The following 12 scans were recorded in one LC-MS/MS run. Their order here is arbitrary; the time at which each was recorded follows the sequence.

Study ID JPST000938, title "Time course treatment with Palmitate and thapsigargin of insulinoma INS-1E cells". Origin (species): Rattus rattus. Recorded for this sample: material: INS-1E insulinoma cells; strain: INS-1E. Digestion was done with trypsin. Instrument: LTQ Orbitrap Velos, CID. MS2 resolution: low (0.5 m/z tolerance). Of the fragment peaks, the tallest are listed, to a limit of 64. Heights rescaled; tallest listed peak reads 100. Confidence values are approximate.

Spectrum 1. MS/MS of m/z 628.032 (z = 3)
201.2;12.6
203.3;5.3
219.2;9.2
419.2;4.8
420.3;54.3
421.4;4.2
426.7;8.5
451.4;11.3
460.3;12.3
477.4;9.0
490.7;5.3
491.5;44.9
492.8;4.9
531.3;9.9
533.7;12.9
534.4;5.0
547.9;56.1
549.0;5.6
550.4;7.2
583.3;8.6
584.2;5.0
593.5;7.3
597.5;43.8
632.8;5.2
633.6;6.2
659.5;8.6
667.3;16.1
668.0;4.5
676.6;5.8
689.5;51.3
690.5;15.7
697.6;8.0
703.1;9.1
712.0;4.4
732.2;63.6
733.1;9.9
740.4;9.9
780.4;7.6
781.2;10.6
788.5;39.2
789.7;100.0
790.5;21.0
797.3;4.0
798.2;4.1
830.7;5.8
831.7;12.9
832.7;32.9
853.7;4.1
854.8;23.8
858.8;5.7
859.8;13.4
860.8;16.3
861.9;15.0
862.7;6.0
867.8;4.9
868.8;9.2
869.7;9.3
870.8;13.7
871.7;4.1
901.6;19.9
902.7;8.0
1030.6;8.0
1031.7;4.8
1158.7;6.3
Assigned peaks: 460.3 = y4, 531.3 = y5, 689.5 = y7, 788.5 = y8, 901.6 = y9, 451.4 = y9²⁺, 1030.6 = y10, 732.2 = y11²⁺, 420.3 = b1, 491.5 = b3²⁺, 547.9 = b4²⁺, 597.5 = b5²⁺, 676.6 = b7²⁺, 712.0 = b8²⁺, 740.4 = b9²⁺, 797.3 = b10²⁺, 854.8 = b11²⁺, 703.1 = b8-H2O²⁺, 421.4 = b1 isotope, 690.5 = y7 isotope, 902.7 = y9 isotope, 1031.7 = y10 isotope
Peptide call: (itraq8)-DK(itraq8)ELVASAGLDR
Match confidence: 99%
RT (min): 38.8

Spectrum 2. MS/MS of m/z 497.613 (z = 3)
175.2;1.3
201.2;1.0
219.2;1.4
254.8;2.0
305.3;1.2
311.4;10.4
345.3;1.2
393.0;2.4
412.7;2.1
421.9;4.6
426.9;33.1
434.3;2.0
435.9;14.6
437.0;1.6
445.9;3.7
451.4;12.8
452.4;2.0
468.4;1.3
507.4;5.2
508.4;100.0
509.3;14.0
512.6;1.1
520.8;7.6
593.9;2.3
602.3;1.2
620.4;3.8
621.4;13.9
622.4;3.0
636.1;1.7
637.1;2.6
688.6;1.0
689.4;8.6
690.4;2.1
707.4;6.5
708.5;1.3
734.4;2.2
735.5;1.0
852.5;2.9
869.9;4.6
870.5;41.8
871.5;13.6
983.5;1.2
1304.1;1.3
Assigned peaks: 451.4 = y1, 508.4 = y2, 621.4 = y3, 311.4 = y3²⁺, 393.0 = y4²⁺, 620.4 = b3, 707.4 = b4, 870.5 = b5, 435.9 = b5²⁺, 983.5 = b6, 689.4 = b4-H2O, 852.5 = b5-H2O, 426.9 = b5-H2O²⁺, 452.4 = y1 isotope, 509.3 = y2 isotope, 622.4 = y3 isotope, 690.4 = b4-H2O isotope, 708.5 = b4 isotope, 871.5 = b5 isotope
Peptide call: (itraq8)-EGESYIGK(itraq8)
Match confidence: 99%
RT (min): 29.0

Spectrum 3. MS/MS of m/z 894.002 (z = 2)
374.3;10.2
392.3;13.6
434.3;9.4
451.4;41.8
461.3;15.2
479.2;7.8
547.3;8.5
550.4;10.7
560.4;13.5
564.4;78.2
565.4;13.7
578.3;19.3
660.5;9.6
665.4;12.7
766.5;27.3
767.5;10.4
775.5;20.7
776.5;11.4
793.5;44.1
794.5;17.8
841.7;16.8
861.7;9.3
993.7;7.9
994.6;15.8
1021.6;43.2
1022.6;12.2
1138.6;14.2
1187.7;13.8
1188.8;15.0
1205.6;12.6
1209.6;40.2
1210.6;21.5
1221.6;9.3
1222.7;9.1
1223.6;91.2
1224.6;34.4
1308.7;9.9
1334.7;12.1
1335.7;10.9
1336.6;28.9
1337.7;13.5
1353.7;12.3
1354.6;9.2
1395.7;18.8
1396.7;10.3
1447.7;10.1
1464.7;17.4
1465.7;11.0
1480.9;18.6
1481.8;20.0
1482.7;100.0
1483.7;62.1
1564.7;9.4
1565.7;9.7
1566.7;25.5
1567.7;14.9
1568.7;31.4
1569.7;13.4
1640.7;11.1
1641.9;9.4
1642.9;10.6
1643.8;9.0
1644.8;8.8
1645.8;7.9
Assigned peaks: 451.4 = y1, 564.4 = y2, 766.5 = y4, 994.6 = y6, 1209.6 = y8, 1308.7 = y9, 1395.7 = y10, 392.3 = b1, 479.2 = b2, 578.3 = b3, 665.4 = b4, 793.5 = b5, 1021.6 = b7, 1223.6 = b9, 1336.6 = b10, 434.3 = y1-NH3, 547.3 = y2-NH3, 461.3 = b2-H2O, 560.4 = b3-H2O, 775.5 = b5-H2O, 1205.6 = b9-H2O, 550.4 = a3, 993.7 = a7, 565.4 = y2 isotope, 767.5 = y4 isotope, 776.5 = b5-H2O isotope, 794.5 = b5 isotope, 1022.6 = b7 isotope, 1210.6 = y8 isotope, 1224.6 = b9 isotope, 1337.7 = b10 isotope, 1396.7 = y10 isotope
Peptide call: (itraq8)-SSVSQVESDLK(itraq8)
Match confidence: 99%
RT (min): 41.7

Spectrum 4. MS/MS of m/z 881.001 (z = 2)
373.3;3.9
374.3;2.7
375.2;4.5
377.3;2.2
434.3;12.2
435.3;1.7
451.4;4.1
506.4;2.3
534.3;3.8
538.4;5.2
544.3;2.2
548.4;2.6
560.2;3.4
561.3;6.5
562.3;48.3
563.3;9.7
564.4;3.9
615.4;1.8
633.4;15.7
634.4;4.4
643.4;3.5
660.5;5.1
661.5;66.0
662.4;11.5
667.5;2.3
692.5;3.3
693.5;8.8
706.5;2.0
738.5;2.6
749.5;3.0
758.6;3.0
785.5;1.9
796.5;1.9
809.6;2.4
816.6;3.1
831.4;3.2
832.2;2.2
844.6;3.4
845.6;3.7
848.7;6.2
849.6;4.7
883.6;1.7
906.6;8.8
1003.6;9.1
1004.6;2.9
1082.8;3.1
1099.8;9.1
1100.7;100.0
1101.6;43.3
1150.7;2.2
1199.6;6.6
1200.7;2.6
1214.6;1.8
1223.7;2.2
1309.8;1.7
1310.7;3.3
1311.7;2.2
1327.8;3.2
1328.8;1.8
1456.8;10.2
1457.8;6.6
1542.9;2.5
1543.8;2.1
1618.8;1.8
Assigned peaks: 451.4 = y1, 538.4 = y2, 667.5 = y3, 738.5 = y4, 809.6 = y5, 906.6 = y6, 1003.6 = y7, 1100.7 = y8, 1327.8 = y10, 434.3 = b1, 562.3 = b2, 661.5 = b3, 1223.7 = b9, 1082.8 = y8-H2O, 1309.8 = y10-H2O, 544.3 = b2-H2O, 643.4 = b3-H2O, 534.3 = a2, 633.4 = a3, 435.3 = b1 isotope, 563.3 = b2 isotope, 662.4 = b3 isotope, 1004.6 = y7 isotope, 1101.6 = y8 isotope, 1328.8 = y10 isotope
Peptide call: (itraq8)-EQVPPPAAESK(itraq8)
Match confidence: 99%
RT (min): 20.0

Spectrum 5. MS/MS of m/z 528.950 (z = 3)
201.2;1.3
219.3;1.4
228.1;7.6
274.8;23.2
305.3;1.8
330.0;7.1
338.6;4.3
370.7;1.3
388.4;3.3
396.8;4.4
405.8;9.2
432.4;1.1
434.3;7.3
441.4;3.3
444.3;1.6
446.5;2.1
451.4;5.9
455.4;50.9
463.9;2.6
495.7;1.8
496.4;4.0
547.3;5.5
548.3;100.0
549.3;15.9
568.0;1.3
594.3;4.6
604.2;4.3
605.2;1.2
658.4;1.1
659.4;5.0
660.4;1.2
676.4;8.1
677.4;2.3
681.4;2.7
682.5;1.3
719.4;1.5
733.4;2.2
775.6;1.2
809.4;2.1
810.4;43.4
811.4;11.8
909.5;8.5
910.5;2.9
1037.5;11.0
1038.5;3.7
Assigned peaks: 451.4 = y1, 548.3 = y2, 274.8 = y2²⁺, 676.4 = y3, 775.6 = y4, 388.4 = y4²⁺, 496.4 = y6²⁺, 434.3 = b1, 594.3 = b2, 681.4 = b3, 810.4 = b4, 405.8 = b4²⁺, 909.5 = b5, 455.4 = b5²⁺, 1037.5 = b6, 659.4 = y3-NH3, 396.8 = b4-H2O²⁺, 446.5 = b5-H2O²⁺, 549.3 = y2 isotope, 660.4 = y3-NH3 isotope, 677.4 = y3 isotope, 682.5 = b3 isotope, 811.4 = b4 isotope, 910.5 = b5 isotope, 1038.5 = b6 isotope
Peptide call: (itraq8)-EC(cam)SEVQPK(itraq8)
Match confidence: 90%
RT (min): 13.9

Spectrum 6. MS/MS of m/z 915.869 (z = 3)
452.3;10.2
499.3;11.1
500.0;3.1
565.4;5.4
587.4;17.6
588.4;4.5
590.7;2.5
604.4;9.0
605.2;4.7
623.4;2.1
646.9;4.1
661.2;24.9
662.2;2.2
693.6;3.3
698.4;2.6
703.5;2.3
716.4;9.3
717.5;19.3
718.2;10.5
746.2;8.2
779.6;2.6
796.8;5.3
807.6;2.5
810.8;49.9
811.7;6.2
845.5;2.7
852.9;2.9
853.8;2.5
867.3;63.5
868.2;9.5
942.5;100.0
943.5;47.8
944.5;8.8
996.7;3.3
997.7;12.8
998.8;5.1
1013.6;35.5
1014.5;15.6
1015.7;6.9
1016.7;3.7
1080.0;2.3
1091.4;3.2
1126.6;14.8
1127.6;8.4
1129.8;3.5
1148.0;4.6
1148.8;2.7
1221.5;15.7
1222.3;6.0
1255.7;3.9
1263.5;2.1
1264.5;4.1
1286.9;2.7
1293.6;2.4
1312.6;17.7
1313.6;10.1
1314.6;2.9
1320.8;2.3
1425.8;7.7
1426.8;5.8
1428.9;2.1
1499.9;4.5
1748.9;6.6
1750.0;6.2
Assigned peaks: 587.4 = y5, 716.4 = y6, 845.5 = y7, 942.5 = y8, 1013.6 = y9, 1126.6 = y10, 1255.7 = y11, 1312.6 = y12, 1425.8 = y13, 1748.9 = y16, 1091.4 = y17²⁺, 1148.0 = y18²⁺, 452.3 = b1, 565.4 = b2, 997.7 = b3, 604.4 = b5²⁺, 1320.8 = b6, 661.2 = b6²⁺, 717.5 = b7²⁺, 746.2 = b8²⁺, 810.8 = b9²⁺, 867.3 = b10²⁺, 698.4 = y6-H2O, 588.4 = y5 isotope, 943.5 = y8 isotope, 998.8 = b3 isotope, 1014.5 = y9 isotope, 1127.6 = y10 isotope, 1313.6 = y12 isotope, 1426.8 = y13 isotope, 1750.0 = y16 isotope
Peptide call: (itraq8)-FLK(itraq8)PLLIGELAPEEPSLDR
Match confidence: 99%
RT (min): 61.8

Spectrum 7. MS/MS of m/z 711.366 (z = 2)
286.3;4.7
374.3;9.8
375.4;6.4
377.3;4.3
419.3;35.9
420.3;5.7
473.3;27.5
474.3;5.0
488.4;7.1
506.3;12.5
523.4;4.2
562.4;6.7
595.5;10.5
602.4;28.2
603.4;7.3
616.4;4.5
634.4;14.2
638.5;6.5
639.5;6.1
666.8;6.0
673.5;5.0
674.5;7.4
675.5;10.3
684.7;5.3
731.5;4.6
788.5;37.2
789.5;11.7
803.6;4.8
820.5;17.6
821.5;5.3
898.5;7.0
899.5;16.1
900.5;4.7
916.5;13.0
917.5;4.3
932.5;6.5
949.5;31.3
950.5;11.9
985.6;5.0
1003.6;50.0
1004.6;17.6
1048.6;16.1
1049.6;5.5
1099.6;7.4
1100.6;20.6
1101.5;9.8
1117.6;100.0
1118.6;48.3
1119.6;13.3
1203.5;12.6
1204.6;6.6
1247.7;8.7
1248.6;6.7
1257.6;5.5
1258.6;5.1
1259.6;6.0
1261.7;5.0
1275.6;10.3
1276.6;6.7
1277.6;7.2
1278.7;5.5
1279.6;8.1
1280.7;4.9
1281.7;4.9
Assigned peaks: 374.3 = y3, 473.3 = y4, 602.4 = y5, 731.5 = y6, 788.5 = y7, 916.5 = y8, 1003.6 = y9, 419.3 = b1, 506.3 = b2, 634.4 = b3, 820.5 = b5, 949.5 = b6, 1048.6 = b7, 1119.6 = b8, 1247.7 = b9, 898.5 = y8-H2O, 899.5 = y8-NH3, 985.6 = y9-H2O, 488.4 = b2-H2O, 616.4 = b3-H2O, 673.5 = b4-H2O, 674.5 = b4-NH3, 803.6 = b5-NH3, 932.5 = b6-NH3, 420.3 = b1 isotope, 474.3 = y4 isotope, 603.4 = y5 isotope, 789.5 = y7 isotope, 821.5 = b5 isotope, 900.5 = y8-NH3 isotope, 917.5 = y8 isotope, 950.5 = b6 isotope, 1004.6 = y9 isotope, 1049.6 = b7 isotope, 1248.6 = b9 isotope
Peptide call: (itraq8)-NSQGEEVAQR
Match confidence: 99%
RT (min): 10.8

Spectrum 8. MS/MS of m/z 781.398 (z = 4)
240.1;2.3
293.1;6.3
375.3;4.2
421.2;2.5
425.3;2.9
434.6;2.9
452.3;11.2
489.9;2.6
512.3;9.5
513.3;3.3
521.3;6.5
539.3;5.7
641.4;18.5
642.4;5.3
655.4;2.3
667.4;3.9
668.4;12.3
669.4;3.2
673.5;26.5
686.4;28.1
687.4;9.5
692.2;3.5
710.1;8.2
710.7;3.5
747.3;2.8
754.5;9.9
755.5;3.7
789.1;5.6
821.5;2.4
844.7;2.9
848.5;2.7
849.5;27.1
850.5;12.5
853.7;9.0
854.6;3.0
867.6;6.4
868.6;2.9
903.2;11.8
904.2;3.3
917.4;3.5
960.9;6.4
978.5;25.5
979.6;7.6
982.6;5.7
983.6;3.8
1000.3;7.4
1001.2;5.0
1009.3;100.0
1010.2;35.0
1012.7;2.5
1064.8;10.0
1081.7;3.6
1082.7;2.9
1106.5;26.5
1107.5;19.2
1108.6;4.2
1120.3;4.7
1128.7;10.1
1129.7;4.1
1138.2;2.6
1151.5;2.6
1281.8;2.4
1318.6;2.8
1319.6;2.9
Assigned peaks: 375.3 = y3, 512.3 = y4, 641.4 = y5, 754.5 = y6, 867.6 = y7, 982.6 = y8, 1081.7 = y9, 1281.8 = y11, 692.2 = y12²⁺, 789.1 = y14²⁺, 853.7 = y15²⁺, 903.2 = y16²⁺, 1009.3 = y18²⁺, 452.3 = b1, 539.3 = b2, 686.4 = b3, 849.5 = b4, 978.5 = b5, 1106.5 = b6, 1318.6 = b8, 668.4 = b3-H2O, 1128.7 = b17²⁺ or y20-H2O²⁺, 513.3 = y4 isotope, 642.4 = y5 isotope, 669.4 = b3-H2O isotope, 687.4 = b3 isotope, 755.5 = y6 isotope, 850.5 = b4 isotope, 868.6 = y7 isotope, 979.6 = b5 isotope, 983.6 = y8 isotope, 1082.7 = y9 isotope, 1107.5 = b6 isotope, 1319.6 = b8 isotope
Peptide call: (itraq8)-FSFYEQPDVEGHTSIVDLIEHSIR
Match confidence: 99%
RT (min): 62.7

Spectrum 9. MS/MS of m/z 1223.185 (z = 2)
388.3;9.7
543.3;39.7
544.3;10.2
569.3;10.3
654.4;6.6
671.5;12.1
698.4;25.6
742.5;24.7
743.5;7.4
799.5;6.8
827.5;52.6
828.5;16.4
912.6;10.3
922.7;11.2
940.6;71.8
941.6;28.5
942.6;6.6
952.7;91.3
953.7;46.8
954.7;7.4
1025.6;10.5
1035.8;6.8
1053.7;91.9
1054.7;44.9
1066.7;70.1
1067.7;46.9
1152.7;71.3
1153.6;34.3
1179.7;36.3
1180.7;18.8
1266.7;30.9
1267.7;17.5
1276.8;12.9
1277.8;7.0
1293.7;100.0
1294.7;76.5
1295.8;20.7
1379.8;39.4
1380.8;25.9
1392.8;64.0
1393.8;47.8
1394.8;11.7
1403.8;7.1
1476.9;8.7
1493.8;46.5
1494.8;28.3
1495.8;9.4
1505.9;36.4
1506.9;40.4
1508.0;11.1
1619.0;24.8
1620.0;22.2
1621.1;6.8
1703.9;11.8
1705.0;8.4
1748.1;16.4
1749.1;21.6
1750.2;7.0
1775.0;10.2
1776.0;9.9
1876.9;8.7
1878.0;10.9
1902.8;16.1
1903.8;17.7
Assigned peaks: 543.3 = y5, 671.5 = y6, 742.5 = y7, 952.7 = y9, 1066.7 = y10, 1179.7 = y11, 1293.7 = y12, 1392.8 = y13, 1505.9 = y14, 1619.0 = y15, 1748.1 = y16, 569.3 = b2, 698.4 = b3, 827.5 = b4, 940.6 = b5, 1053.7 = b6, 1152.7 = b7, 1266.7 = b8, 1379.8 = b9, 1493.8 = b10, 1703.9 = b12, 1775.0 = b13, 654.4 = y6-NH3, 1276.8 = y12-NH3, 1035.8 = b6-H2O, 1476.9 = b10-NH3, 799.5 = a4, 912.6 = a5, 1025.6 = a6, 544.3 = y5 isotope, 743.5 = y7 isotope, 828.5 = b4 isotope, 941.6 = b5 isotope, 953.7 = y9 isotope, 1054.7 = b6 isotope, 1067.7 = y10 isotope, 1153.6 = b7 isotope, 1180.7 = y11 isotope, 1267.7 = b8 isotope, 1277.8 = y12-NH3 isotope, 1294.7 = y12 isotope, 1380.8 = b9 isotope, 1393.8 = y13 isotope, 1494.8 = b10 isotope, 1506.9 = y14 isotope, 1620.0 = y15 isotope, 1705.0 = b12 isotope, 1749.1 = y16 isotope, 1776.0 = b13 isotope
Peptide call: (itraq8)-TYEELLVNLNPIAQPLASR
Match confidence: 99%
RT (min): 63.2

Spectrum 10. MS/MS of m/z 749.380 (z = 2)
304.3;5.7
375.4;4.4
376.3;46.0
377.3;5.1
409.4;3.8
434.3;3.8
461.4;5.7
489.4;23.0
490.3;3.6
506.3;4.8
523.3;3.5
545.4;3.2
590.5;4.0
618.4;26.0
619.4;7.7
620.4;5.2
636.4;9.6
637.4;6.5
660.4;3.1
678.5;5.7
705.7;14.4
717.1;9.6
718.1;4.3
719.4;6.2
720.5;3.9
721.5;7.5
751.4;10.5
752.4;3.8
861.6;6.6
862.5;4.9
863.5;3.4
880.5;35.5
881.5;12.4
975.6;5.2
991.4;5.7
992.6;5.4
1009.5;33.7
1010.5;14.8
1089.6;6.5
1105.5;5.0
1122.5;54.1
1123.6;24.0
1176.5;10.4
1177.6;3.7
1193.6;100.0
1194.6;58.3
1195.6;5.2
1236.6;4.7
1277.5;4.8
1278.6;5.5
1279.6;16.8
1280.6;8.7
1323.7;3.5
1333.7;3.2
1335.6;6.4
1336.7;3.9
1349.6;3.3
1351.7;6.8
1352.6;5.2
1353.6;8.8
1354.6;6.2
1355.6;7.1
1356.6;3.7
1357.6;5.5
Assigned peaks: 409.4 = y3, 523.3 = y4, 751.4 = y6, 880.5 = y7, 1009.5 = y8, 1122.5 = y9, 376.3 = b1, 489.4 = b2, 618.4 = b3, 861.6 = b5, 975.6 = b6, 1089.6 = b7, 1236.6 = b8, 1323.7 = b9, 506.3 = y4-NH3, 991.4 = y8-H2O, 1105.5 = y9-NH3, 461.4 = a2, 590.5 = a3, 719.4 = a4, 377.3 = b1 isotope, 490.3 = b2 isotope, 752.4 = y6 isotope, 881.5 = y7 isotope, 1010.5 = y8 isotope, 1123.6 = y9 isotope
Peptide call: (itraq8)-ALEENNNFSR
Match confidence: 99%
RT (min): 30.0

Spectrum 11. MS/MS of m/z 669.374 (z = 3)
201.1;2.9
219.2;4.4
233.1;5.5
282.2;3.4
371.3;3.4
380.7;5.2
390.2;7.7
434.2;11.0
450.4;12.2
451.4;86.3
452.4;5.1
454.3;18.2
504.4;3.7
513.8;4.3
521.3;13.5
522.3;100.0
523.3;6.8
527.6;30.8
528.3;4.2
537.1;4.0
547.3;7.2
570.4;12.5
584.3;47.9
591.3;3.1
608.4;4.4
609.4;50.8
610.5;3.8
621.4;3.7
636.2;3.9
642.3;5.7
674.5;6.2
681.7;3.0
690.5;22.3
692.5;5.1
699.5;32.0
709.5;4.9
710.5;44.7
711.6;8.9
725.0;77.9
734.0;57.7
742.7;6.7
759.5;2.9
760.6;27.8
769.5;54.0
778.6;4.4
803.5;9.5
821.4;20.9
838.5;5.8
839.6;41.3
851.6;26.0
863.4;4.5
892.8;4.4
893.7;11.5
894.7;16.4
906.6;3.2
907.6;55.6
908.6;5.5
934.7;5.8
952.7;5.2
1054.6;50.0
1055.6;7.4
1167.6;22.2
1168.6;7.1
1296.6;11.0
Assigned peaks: 451.4 = y1, 522.3 = y2, 609.4 = y3, 710.5 = y4, 839.6 = y5, 952.7 = y6, 434.2 = b1, 547.3 = b2, 760.6 = b4, 907.6 = b5, 454.3 = b5²⁺, 1054.6 = b6, 527.6 = b6²⁺, 1167.6 = b7, 584.3 = b7²⁺, 1296.6 = b8, 699.5 = b9²⁺, 504.4 = y2-H2O, 692.5 = y4-H2O, 821.4 = y5-H2O, 690.5 = b9-H2O²⁺, 734.0 = b10-H2O²⁺, 769.5 = b11-H2O²⁺, 452.4 = y1 isotope, 523.3 = y2 isotope, 610.5 = y3 isotope, 711.6 = y4 isotope, 908.6 = b5 isotope, 1055.6 = b6 isotope, 1168.6 = b7 isotope
Peptide call: (itraq8)-ELNVM(ox)FIETSAK(itraq8)
Match confidence: 99%
RT (min): 49.4

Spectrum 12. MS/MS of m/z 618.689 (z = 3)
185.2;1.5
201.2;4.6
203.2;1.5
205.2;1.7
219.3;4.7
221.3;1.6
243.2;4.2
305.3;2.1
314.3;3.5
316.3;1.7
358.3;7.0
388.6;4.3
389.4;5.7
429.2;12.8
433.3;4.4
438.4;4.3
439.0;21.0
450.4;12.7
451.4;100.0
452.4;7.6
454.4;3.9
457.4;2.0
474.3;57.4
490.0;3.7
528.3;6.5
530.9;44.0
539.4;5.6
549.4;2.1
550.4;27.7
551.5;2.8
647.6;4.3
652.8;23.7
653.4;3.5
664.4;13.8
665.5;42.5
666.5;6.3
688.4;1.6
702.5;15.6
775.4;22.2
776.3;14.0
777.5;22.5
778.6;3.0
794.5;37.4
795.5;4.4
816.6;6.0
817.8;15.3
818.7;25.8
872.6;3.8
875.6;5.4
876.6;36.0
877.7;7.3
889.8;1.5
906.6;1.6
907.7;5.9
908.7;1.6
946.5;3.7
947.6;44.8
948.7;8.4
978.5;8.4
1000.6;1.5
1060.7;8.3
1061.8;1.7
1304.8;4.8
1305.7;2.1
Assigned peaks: 451.4 = y1, 550.4 = y2, 665.5 = y3, 794.5 = y4, 907.7 = y5, 454.4 = y5²⁺, 978.5 = y6, 490.0 = y6²⁺, 539.4 = y7²⁺, 664.4 = b3, 777.5 = b4, 876.6 = b5, 439.0 = b5²⁺, 947.6 = b6, 474.3 = b6²⁺, 1060.7 = b7, 530.9 = b7²⁺, 1304.8 = b9, 652.8 = b9²⁺, 702.5 = b10²⁺ or y10-H2O²⁺, 452.4 = y1 isotope, 551.5 = y2 isotope, 666.5 = y3 isotope, 778.6 = b4 isotope, 795.5 = y4 isotope, 877.7 = b5 isotope, 908.7 = y5 isotope, 948.7 = b6 isotope, 1061.8 = b7 isotope, 1305.7 = b9 isotope
Peptide call: (itraq8)-QC(cam)ALVALEDVK(itraq8)
Match confidence: 99%
RT (min): 50.9